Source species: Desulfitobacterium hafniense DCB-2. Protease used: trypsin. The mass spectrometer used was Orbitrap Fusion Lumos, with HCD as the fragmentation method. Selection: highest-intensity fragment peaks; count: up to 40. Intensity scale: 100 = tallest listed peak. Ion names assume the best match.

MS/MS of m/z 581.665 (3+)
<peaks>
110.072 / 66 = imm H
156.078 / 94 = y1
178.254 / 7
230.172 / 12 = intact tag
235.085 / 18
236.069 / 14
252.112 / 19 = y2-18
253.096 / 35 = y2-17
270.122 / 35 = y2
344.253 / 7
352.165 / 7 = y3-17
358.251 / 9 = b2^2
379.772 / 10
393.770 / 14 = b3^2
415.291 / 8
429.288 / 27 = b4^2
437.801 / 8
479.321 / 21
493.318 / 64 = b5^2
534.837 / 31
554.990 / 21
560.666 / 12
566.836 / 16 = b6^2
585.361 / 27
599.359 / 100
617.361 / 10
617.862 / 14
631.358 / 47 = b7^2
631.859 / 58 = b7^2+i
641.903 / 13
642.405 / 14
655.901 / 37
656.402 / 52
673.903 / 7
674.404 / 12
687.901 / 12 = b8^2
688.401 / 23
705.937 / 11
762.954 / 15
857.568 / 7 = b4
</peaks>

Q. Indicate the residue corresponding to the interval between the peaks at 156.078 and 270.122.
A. The gap is 114.044, which matches asparagine (N), residue mass 114.043.

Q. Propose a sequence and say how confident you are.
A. [+229.1629]-K[+229.1629]QAAQM[+15.9949]ELVNH, very high

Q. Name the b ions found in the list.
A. b2, b3, b4, b5, b6, b7 and b8.

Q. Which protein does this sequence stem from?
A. Methyl-accepting chemotaxis sensory transducer (Dhaf_0686, B8FVW4), residues 394 to 404.

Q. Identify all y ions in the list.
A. y1 and y2.